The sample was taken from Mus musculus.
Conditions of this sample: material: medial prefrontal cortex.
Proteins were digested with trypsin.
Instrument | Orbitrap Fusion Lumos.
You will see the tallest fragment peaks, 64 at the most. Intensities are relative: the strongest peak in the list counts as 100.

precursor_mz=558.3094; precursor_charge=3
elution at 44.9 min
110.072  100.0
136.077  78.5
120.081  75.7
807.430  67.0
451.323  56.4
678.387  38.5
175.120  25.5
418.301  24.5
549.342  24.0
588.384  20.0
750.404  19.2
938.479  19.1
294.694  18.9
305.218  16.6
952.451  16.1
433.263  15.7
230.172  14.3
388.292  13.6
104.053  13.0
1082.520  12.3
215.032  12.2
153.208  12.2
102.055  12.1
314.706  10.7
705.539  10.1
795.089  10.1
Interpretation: [TMTpro]-IMEEMFHK[TMTpro] - very high
Precursor mass error: +5.4 ppm
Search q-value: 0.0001
From protein: Voltage-dependent calcium channel subunit alpha-2/delta-3 (Cacna2d3, Q9Z1L5)
Protein's organism: Mus musculus
Measured neutral mass: 1671.906 Da
Matched peaks:
102.06,Imm-E
104.05,Imm-M
110.07,Imm-H
120.08,Imm-F
294.69,y(2)²⁺
305.22,whole tag
418.30,b(1)
451.32,y(1)
549.34,b(2)
588.38,y(2)
678.39,b(3)
807.43,b(4)
938.48,b(5)